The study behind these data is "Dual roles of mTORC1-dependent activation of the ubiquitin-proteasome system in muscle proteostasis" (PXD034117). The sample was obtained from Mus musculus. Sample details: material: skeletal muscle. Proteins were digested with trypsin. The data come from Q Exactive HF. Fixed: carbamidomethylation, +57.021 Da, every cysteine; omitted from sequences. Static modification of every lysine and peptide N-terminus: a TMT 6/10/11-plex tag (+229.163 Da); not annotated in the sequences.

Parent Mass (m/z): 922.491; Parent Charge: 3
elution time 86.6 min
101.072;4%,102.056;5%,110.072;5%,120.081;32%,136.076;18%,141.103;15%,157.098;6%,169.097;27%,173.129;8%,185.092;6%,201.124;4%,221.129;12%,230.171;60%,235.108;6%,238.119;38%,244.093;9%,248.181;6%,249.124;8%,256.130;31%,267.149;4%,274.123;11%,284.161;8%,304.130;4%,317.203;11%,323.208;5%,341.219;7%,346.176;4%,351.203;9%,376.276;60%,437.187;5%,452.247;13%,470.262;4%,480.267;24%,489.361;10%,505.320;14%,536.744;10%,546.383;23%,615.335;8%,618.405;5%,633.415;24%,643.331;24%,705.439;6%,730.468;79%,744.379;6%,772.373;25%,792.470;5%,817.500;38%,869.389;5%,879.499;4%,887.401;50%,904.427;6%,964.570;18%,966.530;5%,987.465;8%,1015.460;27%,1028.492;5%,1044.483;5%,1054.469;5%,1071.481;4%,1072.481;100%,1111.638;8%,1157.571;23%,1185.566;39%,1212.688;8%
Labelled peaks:
376.276: y1
489.361: y2
546.383: y3
633.415: y4
730.468: y5
817.500: y6
964.570: y7
1111.638: y8
1212.688: y9
317.203: b1
480.267: b2
643.331: b3
772.373: b4
887.401: b5
1015.460: b6
1072.481: b7
1185.566: b8
869.389: b5-18
1054.469: b7-18
615.335: a3
744.379: a4
987.465: a6
1044.483: a7
1157.571: a8
141.103: internal-PA-28
157.098: internal-SP-28
169.097: internal-PA
173.129: internal-SI-28
185.092: internal-SP
201.124: internal-SI
221.129: internal-TF-28
235.108: internal-FS
238.119: internal-PAS-18
244.093: internal-DQ
249.124: internal-TF
256.130: internal-PAS
470.262: internal-PASIT
101.072: Q immonium
102.056: E immonium
120.081: F immonium
136.076: Y immonium
230.171: tag ion
Match: SYYEDQGIPASITFFSPSGLK
Probability: 99%
Mods: only the fixed ones; Elemental formula: C123[13C]8H195N25[15N]2O38; Monoisotopic mass: 2764.4365 Da; Intensity explained: 87%; Protein's organism: Mus musculus